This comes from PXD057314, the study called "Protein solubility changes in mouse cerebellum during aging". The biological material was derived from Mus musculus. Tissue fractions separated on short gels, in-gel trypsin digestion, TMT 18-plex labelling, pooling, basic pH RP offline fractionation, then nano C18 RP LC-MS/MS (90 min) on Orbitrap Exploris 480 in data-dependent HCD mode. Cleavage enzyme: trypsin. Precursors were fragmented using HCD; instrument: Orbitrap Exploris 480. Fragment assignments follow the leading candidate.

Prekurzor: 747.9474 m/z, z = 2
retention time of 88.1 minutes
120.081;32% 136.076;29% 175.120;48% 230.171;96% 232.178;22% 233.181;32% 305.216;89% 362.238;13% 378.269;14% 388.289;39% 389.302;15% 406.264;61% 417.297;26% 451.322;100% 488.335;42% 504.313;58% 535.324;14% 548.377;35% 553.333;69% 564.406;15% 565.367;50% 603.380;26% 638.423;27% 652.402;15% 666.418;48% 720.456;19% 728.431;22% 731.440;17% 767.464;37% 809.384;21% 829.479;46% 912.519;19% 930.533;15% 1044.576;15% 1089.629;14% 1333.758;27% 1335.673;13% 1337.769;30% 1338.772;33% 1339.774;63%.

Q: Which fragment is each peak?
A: y1 = 451.322; y2 = 565.367; y3 = 728.431; y4 = 829.479; y6 = 1089.629; b1 = 406.264; b2 = 553.333; b3 = 666.418; b4 = 767.464; b5 = 930.533; b6 = 1044.576; b2-H2O = 535.324; b5-H2O = 912.519; a1 = 378.269; a3 = 638.423; imm F = 120.081; imm Y = 136.076; intact tag = 305.216

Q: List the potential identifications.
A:
  [+304.2071]-TFITYNK[+304.2071], very high, 99%

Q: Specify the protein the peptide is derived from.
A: VPS10 domain-containing receptor SorCS1 (Sorcs1, Q9JLC4), residues 491 to 497.

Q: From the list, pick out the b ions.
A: b1, b2, b3, b4, b5 and b6.

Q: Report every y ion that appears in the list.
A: y1, y2, y3, y4 and y6.

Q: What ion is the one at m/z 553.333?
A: Assignment for m/z 553.333: b2, i.e. the first 2 residues (TF), charge 1+.